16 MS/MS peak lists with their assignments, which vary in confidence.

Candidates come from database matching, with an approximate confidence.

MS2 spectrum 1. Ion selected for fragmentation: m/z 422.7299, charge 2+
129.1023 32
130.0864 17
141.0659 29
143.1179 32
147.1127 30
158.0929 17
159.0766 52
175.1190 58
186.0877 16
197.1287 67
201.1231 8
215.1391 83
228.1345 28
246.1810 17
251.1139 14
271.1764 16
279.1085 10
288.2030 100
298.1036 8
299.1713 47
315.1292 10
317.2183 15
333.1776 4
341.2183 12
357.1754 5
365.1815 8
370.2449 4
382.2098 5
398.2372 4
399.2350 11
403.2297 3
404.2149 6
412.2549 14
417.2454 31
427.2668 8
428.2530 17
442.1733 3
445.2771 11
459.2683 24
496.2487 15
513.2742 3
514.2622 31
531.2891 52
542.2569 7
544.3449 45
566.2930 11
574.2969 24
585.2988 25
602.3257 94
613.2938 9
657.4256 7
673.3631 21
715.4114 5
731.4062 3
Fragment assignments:
175.1190  y_1
288.2030  y_2
417.2454  y_3
531.2891  y_4
602.3257  y_5
715.4114  y_6
158.0929  y_1-NH3
271.1764  y_2-NH3
399.2350  y_3-H2O
513.2742  y_4-H2O
514.2622  y_4-NH3
585.2988  y_5-NH3
215.1391  a_2
186.0877  AN internal
299.1713  LAN internal
315.1292  ANE internal
357.1754  NEI internal
Hits:
* ELANEIR (tentative)
* ELANELR (tentative)
I/L variants: identical fragment masses.

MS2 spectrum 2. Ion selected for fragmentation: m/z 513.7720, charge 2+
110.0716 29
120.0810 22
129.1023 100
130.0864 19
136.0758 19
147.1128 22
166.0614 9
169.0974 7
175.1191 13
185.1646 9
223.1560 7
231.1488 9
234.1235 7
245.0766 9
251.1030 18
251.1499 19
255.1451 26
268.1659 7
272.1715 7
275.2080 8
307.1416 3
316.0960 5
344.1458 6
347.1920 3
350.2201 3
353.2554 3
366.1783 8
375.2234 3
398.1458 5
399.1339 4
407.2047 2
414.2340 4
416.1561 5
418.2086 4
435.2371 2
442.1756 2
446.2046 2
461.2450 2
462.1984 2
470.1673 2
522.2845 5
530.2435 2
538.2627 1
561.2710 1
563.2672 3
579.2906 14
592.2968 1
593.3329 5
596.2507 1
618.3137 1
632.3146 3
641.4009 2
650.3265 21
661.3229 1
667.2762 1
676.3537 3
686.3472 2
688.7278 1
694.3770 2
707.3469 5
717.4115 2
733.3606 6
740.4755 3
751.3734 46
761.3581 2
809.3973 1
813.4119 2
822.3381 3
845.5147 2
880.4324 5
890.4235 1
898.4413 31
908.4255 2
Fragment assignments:
175.1191  y_1
272.1715  y_2
435.2371  y_3
579.2906  y_5
650.3265  y_6
751.3734  y_7
898.4413  y_8
255.1451  y_2-NH3
418.2086  y_3-NH3
632.3146  y_6-H2O
733.3606  y_7-H2O
880.4324  y_8-H2O
120.0810  Imm-F
136.0758  Imm-Y
Hits:
* KFTAGSYPR (firm)
Mods: none
Chemical formula: C47H71N13O13
Error: +0.0 ppm
Source protein: Syncollin (Sycn, Q8VCK7)
Order not fixed by the main ion series: G5-S6

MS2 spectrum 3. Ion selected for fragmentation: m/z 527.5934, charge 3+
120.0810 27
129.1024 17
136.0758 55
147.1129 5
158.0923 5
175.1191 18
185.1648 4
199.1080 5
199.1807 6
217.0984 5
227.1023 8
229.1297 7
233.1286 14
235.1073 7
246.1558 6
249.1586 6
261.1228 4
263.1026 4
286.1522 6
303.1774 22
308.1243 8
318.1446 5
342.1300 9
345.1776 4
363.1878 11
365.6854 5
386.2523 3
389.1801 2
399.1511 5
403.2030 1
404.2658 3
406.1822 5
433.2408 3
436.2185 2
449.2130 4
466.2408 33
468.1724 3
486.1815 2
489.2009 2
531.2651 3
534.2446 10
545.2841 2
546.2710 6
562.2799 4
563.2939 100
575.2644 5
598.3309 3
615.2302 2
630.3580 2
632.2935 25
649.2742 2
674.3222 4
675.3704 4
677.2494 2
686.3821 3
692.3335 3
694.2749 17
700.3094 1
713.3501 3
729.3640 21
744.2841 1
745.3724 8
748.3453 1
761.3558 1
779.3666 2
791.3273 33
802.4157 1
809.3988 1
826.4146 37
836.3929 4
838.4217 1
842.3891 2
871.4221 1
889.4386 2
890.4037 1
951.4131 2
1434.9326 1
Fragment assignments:
175.1191  y_1
246.1558  y_2
303.1774  y_3
466.2408  y_4
563.2939  y_5
692.3335  y_6
779.3666  y_7
836.3929  y_8
951.4131  y_9
129.1024  b_2++
404.2658  b_3
630.3580  b_5
802.4157  b_7
889.4386  b_8
158.0923  y_1-NH3
229.1297  y_2-NH3
286.1522  y_3-NH3
449.2130  y_4-NH3
546.2710  y_5-NH3
674.3222  y_6-H2O
761.3558  y_7-H2O
386.2523  b_3-H2O
871.4221  b_8-H2O
436.2185  b_8-H2O++
199.1080  PE-CO internal
227.1023  PE internal
233.1286  PY-CO internal
261.1228  PY internal
318.1446  PYG internal
342.1300  PED internal
389.1801  PYGA internal
399.1511  PEDG internal
486.1815  PEDGS internal
489.2009  FPED internal
120.0810  Imm-F
136.0758  Imm-Y
Hits:
* KKFPEDGSEPYGAR (firm)
Mods: none
Chemical formula: C70H105N19O23
Error: -3.0 ppm
Source protein: Fructose-1,6-bisphosphatase isozyme 2 (Fbp2, P70695)
Order not fixed by the main ion series: P4-E5

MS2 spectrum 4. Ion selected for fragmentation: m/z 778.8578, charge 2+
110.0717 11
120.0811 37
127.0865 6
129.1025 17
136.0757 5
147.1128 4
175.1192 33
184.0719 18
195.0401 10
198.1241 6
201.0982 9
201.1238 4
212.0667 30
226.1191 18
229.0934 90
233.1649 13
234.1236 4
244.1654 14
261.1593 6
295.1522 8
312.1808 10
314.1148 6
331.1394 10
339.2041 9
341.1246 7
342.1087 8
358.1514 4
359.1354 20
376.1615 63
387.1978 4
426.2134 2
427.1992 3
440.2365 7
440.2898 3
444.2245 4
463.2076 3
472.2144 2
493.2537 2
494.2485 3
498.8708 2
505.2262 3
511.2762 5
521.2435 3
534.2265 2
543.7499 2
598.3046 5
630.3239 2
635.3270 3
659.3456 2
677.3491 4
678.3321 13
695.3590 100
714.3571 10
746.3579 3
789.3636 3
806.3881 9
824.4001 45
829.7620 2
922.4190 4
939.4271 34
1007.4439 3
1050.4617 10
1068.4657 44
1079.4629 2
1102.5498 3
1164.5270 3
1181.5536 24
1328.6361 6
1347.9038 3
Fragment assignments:
175.1192  y_1
312.1808  y_2
440.2365  y_3
511.2762  y_4
598.3046  y_5
695.3590  y_6
824.4001  y_7
939.4271  y_8
1068.4657  y_9
1181.5536  y_10
229.0934  b_2
376.1615  b_3
295.1522  y_2-NH3
494.2485  y_4-NH3
677.3491  y_6-H2O
678.3321  y_6-NH3
806.3881  y_7-H2O
1050.4617  y_9-H2O
1164.5270  y_10-NH3
212.0667  b_2-NH3
358.1514  b_3-H2O
359.1354  b_3-NH3
472.2144  b_4-NH3
201.0982  a_2
233.1649  FL-CO internal
261.1593  FL internal
505.2262  FLED internal
521.2435  PSAQH internal
110.0717  Imm-H
120.0811  Imm-F
Hits:
* NNFLEDEPSAQHR (firm)
Mods: none
Chemical formula: C65H97N21O24
Error: -0.3 ppm
Source protein: Kallikrein-1 (Klk1, P15947)
Order not fixed by the main ion series: none

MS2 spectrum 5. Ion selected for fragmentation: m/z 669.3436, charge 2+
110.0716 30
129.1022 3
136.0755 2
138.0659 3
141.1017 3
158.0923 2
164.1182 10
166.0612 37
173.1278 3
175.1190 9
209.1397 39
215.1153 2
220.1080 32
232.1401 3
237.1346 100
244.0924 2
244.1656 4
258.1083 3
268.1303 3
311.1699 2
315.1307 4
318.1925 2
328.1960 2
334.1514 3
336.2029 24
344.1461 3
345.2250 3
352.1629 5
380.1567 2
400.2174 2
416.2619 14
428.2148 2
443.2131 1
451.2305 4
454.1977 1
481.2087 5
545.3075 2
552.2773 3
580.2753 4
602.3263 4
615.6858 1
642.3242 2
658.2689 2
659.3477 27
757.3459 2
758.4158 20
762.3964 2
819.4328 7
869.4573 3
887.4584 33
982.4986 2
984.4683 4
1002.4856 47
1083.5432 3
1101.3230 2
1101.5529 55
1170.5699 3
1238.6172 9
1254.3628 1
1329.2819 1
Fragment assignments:
175.1190  y_1
545.3075  y_4
1101.5529  y_10
237.1346  b_2
158.0923  y_1-NH3
400.2174  y_3-NH3
1083.5432  y_10-H2O
209.1397  a_2
258.1083  GAE internal
110.0716  Imm-H
Hits:
* HVGELGAEQLER (good)
Mods: none
Chemical formula: C56H92N18O20
Error: -0.7 ppm
Source protein: Kelch-like protein 21 (Klhl21, Q3U410)
Order not fixed by the main ion series: H1-V2, G3-E8, Q9-E11

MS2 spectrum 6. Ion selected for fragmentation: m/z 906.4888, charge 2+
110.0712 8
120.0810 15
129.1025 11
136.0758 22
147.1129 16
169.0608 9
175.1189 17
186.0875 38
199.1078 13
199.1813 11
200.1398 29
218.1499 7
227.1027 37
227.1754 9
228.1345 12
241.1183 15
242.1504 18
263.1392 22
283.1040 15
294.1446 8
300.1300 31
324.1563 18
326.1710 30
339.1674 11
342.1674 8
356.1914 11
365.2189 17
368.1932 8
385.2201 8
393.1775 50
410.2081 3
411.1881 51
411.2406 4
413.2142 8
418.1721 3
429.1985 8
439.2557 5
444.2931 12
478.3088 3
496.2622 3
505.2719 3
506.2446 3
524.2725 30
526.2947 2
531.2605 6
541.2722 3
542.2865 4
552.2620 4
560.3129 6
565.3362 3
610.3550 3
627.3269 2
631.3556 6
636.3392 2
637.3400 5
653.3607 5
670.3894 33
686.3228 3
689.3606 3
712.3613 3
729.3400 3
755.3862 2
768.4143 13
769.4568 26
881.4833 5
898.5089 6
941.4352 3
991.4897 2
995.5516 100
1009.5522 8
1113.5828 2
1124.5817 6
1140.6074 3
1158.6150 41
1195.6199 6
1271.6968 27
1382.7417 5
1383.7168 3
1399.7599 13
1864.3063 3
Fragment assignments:
175.1189  y_1
444.2931  y_4
670.3894  y_6
769.4568  y_7
995.5516  y_9
1158.6150  y_10
1271.6968  y_11
1399.7599  y_12
186.0875  b_2
300.1300  b_3
413.2142  b_4
541.2722  b_5
653.3607  y_6-NH3
1140.6074  y_10-H2O
1382.7417  y_12-NH3
169.0608  b_2-NH3
283.1040  b_3-NH3
1124.5817  b_10-H2O
385.2201  a_4
199.1078  PE-CO internal
200.1398  NI-CO internal
227.1027  PE internal
228.1345  NI internal
242.1504  IQ internal
326.1710  PEV internal
356.1914  QNI internal
439.2557  PEVL internal
136.0758  Imm-Y
Hits:
* GQNIQLYPEVPEVLGR (firm)
Mods: none
Chemical formula: C81H130N22O25
Error: +2.9 ppm
Source protein: Magnesium-dependent phosphatase 1 (Mdp1, Q9D967)
Order not fixed by the main ion series: G1-Q2, P8-E9, P11-E12, V13-G15

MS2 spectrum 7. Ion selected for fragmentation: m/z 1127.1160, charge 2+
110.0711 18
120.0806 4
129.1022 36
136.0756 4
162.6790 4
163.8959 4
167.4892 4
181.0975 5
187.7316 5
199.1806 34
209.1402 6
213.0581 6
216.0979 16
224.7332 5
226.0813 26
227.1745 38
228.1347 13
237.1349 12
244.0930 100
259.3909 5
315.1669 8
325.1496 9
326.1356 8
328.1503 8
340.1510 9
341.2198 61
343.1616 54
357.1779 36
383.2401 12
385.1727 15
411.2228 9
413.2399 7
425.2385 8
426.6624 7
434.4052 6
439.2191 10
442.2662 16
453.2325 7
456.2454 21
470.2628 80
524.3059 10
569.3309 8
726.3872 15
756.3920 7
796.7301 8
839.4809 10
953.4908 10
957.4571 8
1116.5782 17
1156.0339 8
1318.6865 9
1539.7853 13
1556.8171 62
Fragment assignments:
383.2401  y_3
726.3872  y_7
839.4809  y_8
1116.5782  y_10
1556.8171  y_14
227.1745  b_2
341.2198  b_3
470.2628  b_4
569.3309  b_5
129.1022  y_1-H2O
1539.7853  y_14-NH3
453.2325  b_4-NH3
199.1806  a_2
442.2662  a_4
209.1402  HV-CO internal
216.0979  QS internal
226.0813  NE-H2O internal
228.1347  IN internal
237.1349  HV internal
244.0930  NE internal
325.1496  NEV-H2O internal
328.1503  PTE internal
343.1616  NEV internal
357.1779  INE internal
456.2454  INEV internal
110.0711  Imm-H
136.0756  Imm-Y
Hits:
* IINEVKPTEIYNLGAQSHVK (good)
Mods: none
Chemical formula: C101H165N27O31
Error: +0.4 ppm
Source protein: GDP-mannose 4,6 dehydratase (Gmds, Q8K0C9)
Order not fixed by the main ion series: P7-I10, Y11-N12, G14-S17, H18-K20

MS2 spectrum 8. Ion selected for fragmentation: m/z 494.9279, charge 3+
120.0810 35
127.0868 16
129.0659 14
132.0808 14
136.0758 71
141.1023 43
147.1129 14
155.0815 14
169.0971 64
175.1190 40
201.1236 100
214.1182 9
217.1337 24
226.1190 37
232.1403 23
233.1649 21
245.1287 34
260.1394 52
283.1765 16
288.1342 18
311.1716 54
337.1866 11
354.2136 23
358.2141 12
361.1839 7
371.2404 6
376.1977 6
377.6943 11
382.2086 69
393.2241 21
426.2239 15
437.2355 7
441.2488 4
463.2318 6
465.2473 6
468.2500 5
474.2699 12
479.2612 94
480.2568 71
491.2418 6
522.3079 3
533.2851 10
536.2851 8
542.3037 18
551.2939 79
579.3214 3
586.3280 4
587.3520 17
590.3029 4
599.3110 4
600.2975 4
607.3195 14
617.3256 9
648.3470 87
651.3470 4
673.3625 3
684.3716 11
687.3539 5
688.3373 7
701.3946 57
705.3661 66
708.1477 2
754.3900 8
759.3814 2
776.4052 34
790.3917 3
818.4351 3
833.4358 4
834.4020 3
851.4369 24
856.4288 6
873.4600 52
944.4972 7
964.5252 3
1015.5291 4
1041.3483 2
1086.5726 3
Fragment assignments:
175.1190  y_1
393.2241  y_3
480.2568  y_4
551.2939  y_5
648.3470  y_6
705.3661  y_7
776.4052  y_8
873.4600  y_9
437.2355  y_9++
944.4972  y_10
1015.5291  y_11
1086.5726  y_12
684.3716  y_15++
468.2500  b_5
376.1977  y_3-NH3
463.2318  y_4-NH3
533.2851  y_5-H2O
687.3539  y_7-H2O
688.3373  y_7-NH3
759.3814  y_8-NH3
856.4288  y_9-NH3
201.1236  a_2
214.1182  AAA internal
226.1190  PAG internal
311.1716  PAAA internal
382.2086  PAAAA internal
479.2612  PAAAAP internal
120.0810  Imm-F
Hits:
* DLPAAAAPAGPASFAR (firm)
Mods: none
Chemical formula: C66H103N19O20
Error: -0.5 ppm
Order not fixed by the main ion series: L2-A4, F14-A15

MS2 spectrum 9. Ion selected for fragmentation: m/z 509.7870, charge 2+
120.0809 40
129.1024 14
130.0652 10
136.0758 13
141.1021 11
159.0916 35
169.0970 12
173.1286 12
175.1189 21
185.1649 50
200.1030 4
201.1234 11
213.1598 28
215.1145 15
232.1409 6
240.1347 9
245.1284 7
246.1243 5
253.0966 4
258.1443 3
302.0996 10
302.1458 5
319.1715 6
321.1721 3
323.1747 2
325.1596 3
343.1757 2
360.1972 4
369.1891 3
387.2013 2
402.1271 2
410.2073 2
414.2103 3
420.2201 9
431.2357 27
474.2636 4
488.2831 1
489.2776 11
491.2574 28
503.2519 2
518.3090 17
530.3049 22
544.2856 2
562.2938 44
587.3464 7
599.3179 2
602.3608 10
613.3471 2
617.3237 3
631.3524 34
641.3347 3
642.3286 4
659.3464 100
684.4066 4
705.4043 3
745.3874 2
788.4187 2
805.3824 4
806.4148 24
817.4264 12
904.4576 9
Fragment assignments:
175.1189  y_1
232.1409  y_2
319.1715  y_3
420.2201  y_4
491.2574  y_5
562.2938  y_6
659.3464  y_7
806.4148  y_8
213.1598  b_2
215.1145  y_2-NH3
302.1458  y_3-NH3
544.2856  y_6-H2O
641.3347  y_7-H2O
321.1721  y_7-H2O++
185.1649  a_2
141.1021  PA-CO internal
169.0970  PA internal
240.1347  PAA internal
245.1284  FP internal
387.2013  FPAA internal
120.0809  Imm-F
Hits:
* LVFPAATSGR (firm)
Mods: none
Chemical formula: C46H75N13O13
Error: -1.3 ppm
Source protein: Xaa-Pro aminopeptidase 2 (Xpnpep2, B1AVD1)
Order not fixed by the main ion series: L1-V2

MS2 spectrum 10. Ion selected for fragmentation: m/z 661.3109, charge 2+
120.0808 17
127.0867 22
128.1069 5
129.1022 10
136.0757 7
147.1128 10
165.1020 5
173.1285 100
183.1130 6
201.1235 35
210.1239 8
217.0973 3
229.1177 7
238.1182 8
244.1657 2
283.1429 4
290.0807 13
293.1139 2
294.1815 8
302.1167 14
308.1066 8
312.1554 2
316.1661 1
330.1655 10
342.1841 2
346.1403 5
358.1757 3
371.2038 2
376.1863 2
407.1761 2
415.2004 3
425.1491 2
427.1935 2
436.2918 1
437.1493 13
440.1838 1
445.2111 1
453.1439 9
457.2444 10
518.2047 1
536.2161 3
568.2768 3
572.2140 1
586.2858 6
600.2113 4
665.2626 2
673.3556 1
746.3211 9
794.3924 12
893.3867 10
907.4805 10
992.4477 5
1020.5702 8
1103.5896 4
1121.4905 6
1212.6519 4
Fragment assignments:
147.1128  y_1
294.1815  y_2
457.2444  y_3
586.2858  y_4
746.3211  y_5
893.3867  y_6
992.4477  y_7
1121.4905  y_8
201.1235  b_2
330.1655  b_3
129.1022  y_1-H2O
568.2768  y_4-H2O
183.1130  b_2-H2O
312.1554  b_3-H2O
173.1285  a_2
229.1177  VE internal
290.0807  C[Carbamidomethyl]E internal
293.1139  EY internal
308.1066  FC[Carbamidomethyl] internal
358.1757  EVF-H2O internal
376.1863  EVF internal
407.1761  VFC[Carbamidomethyl] internal
437.1493  FC[Carbamidomethyl]E internal
440.1838  EYF internal
453.1439  C[Carbamidomethyl]EY internal
536.2161  EVFC[Carbamidomethyl] internal
600.2113  FC[Carbamidomethyl]EY internal
120.0808  Imm-F
136.0757  Imm-Y
Hits:
* TVEVFC[Carbamidomethyl]EYFK (firm)
Mods: carbamidomethylation on C6
Chemical formula: C62H88N12O18S
Error: +0.9 ppm
Source protein: AP-1 complex subunit mu-2 (Ap1m2, Q9WVP1)
Order not fixed by the main ion series: T1-V2

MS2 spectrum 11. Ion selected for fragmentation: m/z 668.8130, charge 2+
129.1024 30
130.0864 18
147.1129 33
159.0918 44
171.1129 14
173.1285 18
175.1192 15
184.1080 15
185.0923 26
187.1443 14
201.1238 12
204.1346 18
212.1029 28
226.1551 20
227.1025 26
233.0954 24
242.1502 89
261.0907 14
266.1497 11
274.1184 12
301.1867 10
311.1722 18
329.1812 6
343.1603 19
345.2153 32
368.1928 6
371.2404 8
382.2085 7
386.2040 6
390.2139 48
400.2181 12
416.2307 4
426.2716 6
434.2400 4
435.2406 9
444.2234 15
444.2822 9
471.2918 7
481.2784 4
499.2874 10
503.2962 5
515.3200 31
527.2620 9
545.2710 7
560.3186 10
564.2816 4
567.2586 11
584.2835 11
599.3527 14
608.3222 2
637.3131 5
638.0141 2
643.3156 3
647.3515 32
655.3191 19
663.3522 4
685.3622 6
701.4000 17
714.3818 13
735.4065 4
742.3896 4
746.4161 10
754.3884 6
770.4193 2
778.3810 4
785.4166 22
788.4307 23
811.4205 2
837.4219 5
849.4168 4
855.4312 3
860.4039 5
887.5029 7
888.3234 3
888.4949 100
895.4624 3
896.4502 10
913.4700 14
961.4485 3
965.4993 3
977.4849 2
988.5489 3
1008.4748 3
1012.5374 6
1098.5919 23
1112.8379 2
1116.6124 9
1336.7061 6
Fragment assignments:
175.1192  y_1
435.2406  y_3
564.2816  y_4
663.3522  y_5
778.3810  y_6
849.4168  y_7
977.4849  y_8
261.0907  b_2
371.2404  y_3-CH4SO
599.3527  y_5-CH4SO
714.3818  y_6-CH4SO
785.4166  y_7-CH4SO
233.0954  a_2
Hits:
* EMVQADVELM[Oxidation]R (good)
Mods: oxidation on M10
Chemical formula: C54H93N15O20S2
Error: -3.6 ppm
Source protein: GDP-mannose 4,6 dehydratase (Gmds, Q8K0C9)
Order not fixed by the main ion series: E1-M2, L9-M10

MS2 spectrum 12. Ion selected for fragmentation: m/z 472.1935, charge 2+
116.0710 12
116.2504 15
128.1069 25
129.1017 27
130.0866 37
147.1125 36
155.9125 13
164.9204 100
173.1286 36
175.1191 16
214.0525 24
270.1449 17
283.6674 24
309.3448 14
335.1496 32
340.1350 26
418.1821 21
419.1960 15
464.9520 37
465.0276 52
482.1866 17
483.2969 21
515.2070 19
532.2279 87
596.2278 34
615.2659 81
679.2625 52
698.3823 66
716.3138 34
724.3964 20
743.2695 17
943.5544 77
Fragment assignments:
175.1191  y_1
335.1496  y_2
482.1866  y_3
596.2278  y_4
743.2695  y_5
532.2279  y_4-CH4SO
679.2625  y_5-CH4SO
173.1286  a_2
Hits:
* VTM[Oxidation]NM[Oxidation]C[Carbamidomethyl]R (good)
Mods: oxidation on M3, oxidation on M5 and carbamidomethylation on C6
Chemical formula: C34H62N12O13S3
Error: +0.3 ppm
Source protein: Alpha-2-macroglobulin (A2M, Q7SIH1)
Order not fixed by the main ion series: V1-T2

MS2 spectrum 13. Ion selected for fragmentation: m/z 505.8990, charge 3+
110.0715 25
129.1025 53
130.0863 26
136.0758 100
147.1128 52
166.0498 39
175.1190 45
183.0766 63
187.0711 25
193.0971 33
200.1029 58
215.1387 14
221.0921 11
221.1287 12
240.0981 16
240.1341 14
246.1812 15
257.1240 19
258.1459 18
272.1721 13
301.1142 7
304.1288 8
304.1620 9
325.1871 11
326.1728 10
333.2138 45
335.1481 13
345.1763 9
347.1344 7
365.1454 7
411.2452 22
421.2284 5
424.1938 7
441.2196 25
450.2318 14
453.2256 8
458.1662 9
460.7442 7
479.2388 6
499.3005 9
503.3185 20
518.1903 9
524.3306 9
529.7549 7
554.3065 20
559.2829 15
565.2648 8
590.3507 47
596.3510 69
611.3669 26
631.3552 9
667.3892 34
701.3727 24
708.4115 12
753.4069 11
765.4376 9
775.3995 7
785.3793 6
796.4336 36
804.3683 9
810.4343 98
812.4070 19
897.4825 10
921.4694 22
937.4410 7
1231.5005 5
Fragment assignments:
175.1190  y_1
304.1620  y_2
441.2196  y_3
554.3065  y_4
701.3727  y_5
529.7549  y_9++
187.0711  b_2
424.1938  y_3-NH3
812.4070  y_6-NH3
110.0715  Imm-H
Hits:
* GEEAAGGDQFIHER (good)
Mods: none
Chemical formula: C63H94N20O24
Error: +0.1 ppm
Source protein: 5-hydroxymethyl-dUMP N-hydrolase (Dnph1, Q80VJ3)
Order not fixed by the main ion series: G1-E2, E3-A5, G6-Q9

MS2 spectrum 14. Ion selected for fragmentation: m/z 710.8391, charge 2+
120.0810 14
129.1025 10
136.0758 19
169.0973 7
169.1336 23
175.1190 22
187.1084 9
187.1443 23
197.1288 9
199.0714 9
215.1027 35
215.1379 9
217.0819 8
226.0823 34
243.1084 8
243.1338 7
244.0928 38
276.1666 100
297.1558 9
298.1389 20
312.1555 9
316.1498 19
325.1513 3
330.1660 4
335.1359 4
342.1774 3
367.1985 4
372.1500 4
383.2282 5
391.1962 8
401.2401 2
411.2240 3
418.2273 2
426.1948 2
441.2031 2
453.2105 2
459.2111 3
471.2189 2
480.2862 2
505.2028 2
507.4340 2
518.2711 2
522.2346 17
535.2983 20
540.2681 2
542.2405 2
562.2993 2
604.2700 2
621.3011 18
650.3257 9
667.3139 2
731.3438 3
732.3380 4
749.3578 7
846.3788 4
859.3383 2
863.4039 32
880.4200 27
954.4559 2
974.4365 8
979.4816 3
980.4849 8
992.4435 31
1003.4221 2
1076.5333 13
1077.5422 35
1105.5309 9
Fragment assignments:
175.1190  y_1
276.1666  y_2
391.1962  y_3
522.2346  y_4
621.3011  y_5
749.3578  y_6
863.4039  y_7
992.4435  y_8
1105.5309  y_9
215.1027  b_2
316.1498  b_3
505.2028  y_4-NH3
604.2700  y_5-NH3
731.3438  y_6-H2O
732.3380  y_6-NH3
846.3788  y_7-NH3
974.4365  y_8-H2O
298.1389  b_3-H2O
411.2240  b_4-H2O
540.2681  b_5-H2O
187.1084  a_2
187.1443  TL-CO internal
197.1288  TL-H2O internal
199.0714  DT-H2O internal
215.1379  TL internal
217.0819  DT internal
226.0823  EN-H2O internal
243.1084  NQ internal
243.1338  LE internal
244.0928  EN internal
312.1555  DTL-H2O internal
330.1660  DTL internal
342.1774  NQV internal
372.1500  ENQ internal
459.2111  DTLE internal
471.2189  ENQV internal
Hits:
* VDTLENQVMDTR (firm)
Mods: none
Chemical formula: C57H97N17O23S
Error: -1.9 ppm
Source protein: Glutathione S-transferase Mu 3 (Gstm3, P19639)
Order not fixed by the main ion series: V1-D2

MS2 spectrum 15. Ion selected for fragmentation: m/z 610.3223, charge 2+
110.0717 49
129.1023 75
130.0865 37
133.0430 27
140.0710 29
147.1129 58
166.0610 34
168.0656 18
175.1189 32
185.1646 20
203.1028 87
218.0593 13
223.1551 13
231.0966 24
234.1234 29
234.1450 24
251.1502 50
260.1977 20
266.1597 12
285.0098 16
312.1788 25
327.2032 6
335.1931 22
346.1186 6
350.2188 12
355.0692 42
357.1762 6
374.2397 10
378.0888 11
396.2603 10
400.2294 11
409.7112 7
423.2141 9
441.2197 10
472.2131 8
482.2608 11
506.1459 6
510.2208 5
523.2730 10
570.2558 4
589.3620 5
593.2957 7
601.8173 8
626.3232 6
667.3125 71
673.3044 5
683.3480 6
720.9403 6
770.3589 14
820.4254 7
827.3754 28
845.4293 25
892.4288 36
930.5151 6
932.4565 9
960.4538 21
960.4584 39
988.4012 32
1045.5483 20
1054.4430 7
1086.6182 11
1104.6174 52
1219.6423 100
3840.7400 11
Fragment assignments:
147.1129  y_1
260.1977  y_2
374.2397  y_3
820.4254  y_7
1104.6174  y_9
400.2294  b_3
626.3232  b_5
683.3480  b_6
960.4538  b_8
129.1023  y_1-H2O
130.0865  y_1-NH3
472.2131  b_8-NH3++
932.4565  a_8
601.8173  precursor-NH3++
1219.6423  precursor
Hits:
* DKRPEGYNLK (firm)
Mods: none
Chemical formula: C53H86N16O17
Error: -4.6 ppm
Order not fixed by the main ion series: K2-R3, P4-E5

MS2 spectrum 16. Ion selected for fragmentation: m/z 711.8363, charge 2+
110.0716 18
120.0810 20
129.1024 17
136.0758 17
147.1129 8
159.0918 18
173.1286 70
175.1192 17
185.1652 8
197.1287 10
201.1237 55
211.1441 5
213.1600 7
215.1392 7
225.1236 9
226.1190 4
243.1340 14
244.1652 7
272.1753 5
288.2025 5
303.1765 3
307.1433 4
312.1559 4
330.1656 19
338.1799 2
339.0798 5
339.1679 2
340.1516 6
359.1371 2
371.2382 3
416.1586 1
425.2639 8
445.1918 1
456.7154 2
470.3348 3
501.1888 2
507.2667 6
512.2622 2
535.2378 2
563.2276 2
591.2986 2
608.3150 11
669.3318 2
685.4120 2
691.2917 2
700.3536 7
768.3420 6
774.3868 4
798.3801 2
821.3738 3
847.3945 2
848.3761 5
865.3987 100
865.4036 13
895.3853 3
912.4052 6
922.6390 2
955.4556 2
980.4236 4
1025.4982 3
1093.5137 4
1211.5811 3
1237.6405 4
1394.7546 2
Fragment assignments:
175.1192  y_1
303.1765  y_2
507.2667  y_4
608.3150  y_5
768.3420  y_6
865.3987  y_7
980.4236  y_8
1093.5137  y_9
201.1237  b_2
330.1656  b_3
847.3945  y_7-H2O
848.3761  y_7-NH3
312.1559  b_3-H2O
173.1286  a_2
215.1392  LE-CO internal
225.1236  LE-H2O internal
243.1340  LE internal
359.1371  PC[Carbamidomethyl]T internal
416.1586  PC[Carbamidomethyl]TG internal
563.2276  PC[Carbamidomethyl]TGF internal
120.0810  Imm-F
Hits:
* SLELDPC[Carbamidomethyl]TGFQR (firm)
Mods: carbamidomethylation on C7
Chemical formula: C60H95N17O21S
Error: -2.0 ppm
Source protein: Poly(A)-specific ribonuclease PARN (Parn, Q8VDG3)
Order not fixed by the main ion series: S1-L2, G9-F10

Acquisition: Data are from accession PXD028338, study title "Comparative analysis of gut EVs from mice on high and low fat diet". This sample is of Mus musculus origin. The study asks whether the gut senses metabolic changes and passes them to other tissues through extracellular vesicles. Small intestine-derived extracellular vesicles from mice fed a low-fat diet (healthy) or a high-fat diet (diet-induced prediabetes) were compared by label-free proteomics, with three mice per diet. Sample details: material: small intestine-derived extracellular vesicles; treatment: high-fat diet; extract: ultracentrifugation and sucrose cushion EV pellet. Proteins were proteolysed with trypsin. Tandem mass spectra were obtained on Q Exactive HF.